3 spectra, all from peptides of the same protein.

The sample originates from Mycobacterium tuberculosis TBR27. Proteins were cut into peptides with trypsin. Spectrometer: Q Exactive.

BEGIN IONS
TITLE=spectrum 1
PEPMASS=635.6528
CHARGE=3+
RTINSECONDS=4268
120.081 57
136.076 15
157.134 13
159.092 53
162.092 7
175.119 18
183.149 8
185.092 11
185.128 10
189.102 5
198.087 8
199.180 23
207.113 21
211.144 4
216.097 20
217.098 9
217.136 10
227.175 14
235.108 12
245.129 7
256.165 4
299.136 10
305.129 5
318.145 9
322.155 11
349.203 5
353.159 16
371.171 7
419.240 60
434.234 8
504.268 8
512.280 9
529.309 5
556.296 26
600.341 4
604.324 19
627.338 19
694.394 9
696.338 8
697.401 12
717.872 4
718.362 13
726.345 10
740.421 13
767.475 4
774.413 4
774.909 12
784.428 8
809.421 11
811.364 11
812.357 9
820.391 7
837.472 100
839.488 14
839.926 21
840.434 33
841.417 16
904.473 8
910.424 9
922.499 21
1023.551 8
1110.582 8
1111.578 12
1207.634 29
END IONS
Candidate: FSTNTFPSWPLAHPFR [99%]
Annotated peaks: 837.472 (y7), 419.240 (y3), 120.081 (imm F), 159.092 (imm W), 1207.634 (y10), 556.296 (y4), 207.113 (a2), 216.097 (int(TN)), 604.324 (y10++), 627.338 (y5), 175.119 (y1), 353.159 (int(PSW-H2O)), 740.421 (y6), 157.134 (int(LA-CO)), 235.108 (b2), 185.092 (int(PS)), 185.128 (int(LA)), 217.136 (int(FP-CO)), 512.280 (y8++), 217.098 (b2-H2O), 318.145 (b3-H2O), 183.149 (int(PL-CO)), 1023.551 (y8), 1110.582 (y9), 198.087 (int(TN-H2O)), 245.129 (int(FP)), 371.171 (int(PSW)), 211.144 (int(PL))

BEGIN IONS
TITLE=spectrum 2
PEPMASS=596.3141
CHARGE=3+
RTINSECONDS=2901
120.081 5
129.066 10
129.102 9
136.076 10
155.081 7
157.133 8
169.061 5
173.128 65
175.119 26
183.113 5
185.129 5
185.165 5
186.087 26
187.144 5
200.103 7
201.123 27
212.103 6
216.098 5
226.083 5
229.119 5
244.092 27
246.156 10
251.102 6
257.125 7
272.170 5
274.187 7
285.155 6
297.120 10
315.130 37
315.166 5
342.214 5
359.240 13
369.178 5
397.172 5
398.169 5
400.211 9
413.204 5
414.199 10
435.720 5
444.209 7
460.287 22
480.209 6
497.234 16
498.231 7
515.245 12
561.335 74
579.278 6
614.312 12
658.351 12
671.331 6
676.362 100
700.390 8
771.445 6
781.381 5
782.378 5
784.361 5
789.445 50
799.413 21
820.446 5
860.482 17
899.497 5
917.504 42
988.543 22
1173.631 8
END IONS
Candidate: TVNEAVGQAGALDTTLAR [99%]
Annotated peaks: 676.362 (y6), 561.335 (y5), 173.128 (a2), 789.445 (y7), 917.504 (y9), 315.130 (int(NEA)), 244.092 (int(NE)), 201.123 (b2), 175.119 (y1), 186.087 (int(GQ)), 988.543 (y10), 460.287 (y4), 860.482 (y8), 497.234 (b5-H2O), 359.240 (y3), 614.312 (b6), 658.351 (y6-H2O), 515.245 (b5), 414.199 (int(VNEA)), 297.120 (int(NEA-H2O)), 246.156 (y2), 129.066 (int(AG)), 1173.631 (y12), 157.133 (int(AL-CO)), 257.125 (int(GQA)), 444.209 (b4), 498.231 (b5-H2O isotope), 200.103 (int(QA)), 285.155 (int(VGQ)), 671.331 (b7), 216.098 (int(NE-CO)), 226.083 (int(NE-H2O)), 183.113 (b2-H2O), 229.119 (int(LD)), 899.497 (y9-H2O), 781.381 (b8-H2O), 315.166 (b3), 185.129 (int(AL)), 342.214 (y3-NH3)

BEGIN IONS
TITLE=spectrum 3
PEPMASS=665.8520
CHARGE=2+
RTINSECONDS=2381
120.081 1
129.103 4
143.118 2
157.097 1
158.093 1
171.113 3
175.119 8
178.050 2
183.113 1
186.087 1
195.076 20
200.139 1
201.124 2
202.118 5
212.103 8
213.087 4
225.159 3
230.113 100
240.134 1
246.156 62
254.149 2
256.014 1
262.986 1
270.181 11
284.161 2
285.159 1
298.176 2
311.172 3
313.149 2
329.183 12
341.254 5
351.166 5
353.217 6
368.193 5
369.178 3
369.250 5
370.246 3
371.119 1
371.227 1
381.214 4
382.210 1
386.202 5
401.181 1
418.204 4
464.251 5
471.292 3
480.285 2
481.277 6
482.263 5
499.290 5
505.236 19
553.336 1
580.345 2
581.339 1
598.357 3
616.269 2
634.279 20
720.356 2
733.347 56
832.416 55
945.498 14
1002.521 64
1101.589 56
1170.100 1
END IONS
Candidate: TQVGLVVESGDAR [99%]
Annotated peaks: 230.113 (b2), 1002.521 (y10), 246.156 (y2), 1101.589 (y11), 733.347 (y7), 832.416 (y8), 634.279 (y6), 505.236 (y5), 945.498 (y9), 329.183 (b3), 270.181 (int(VGL)), 175.119 (y1), 212.103 (b2-H2O), 481.277 (b5-H2O), 482.263 (b5-NH3), 386.202 (b4), 499.290 (b5), 464.251 (y9-H2O++), 202.118 (a2), 369.250 (int(VGLV)), 368.193 (b4-H2O), 418.204 (y4), 129.103 (int(VG-CO)), 213.087 (b2-NH3), 471.292 (a5), 311.172 (b3-H2O), 171.113 (int(GL)), 598.357 (b6), 369.178 (b4-NH3), 143.118 (int(GL-CO)), 580.345 (b6-H2O), 616.269 (y6-H2O), 158.093 (y1-NH3), 401.181 (y4-NH3), 581.339 (b6-H2O isotope), 285.159 (int(QVG)), 157.097 (int(VG))

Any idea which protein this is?
Glutamate synthase [NADPH] large chain (gltB, P96218).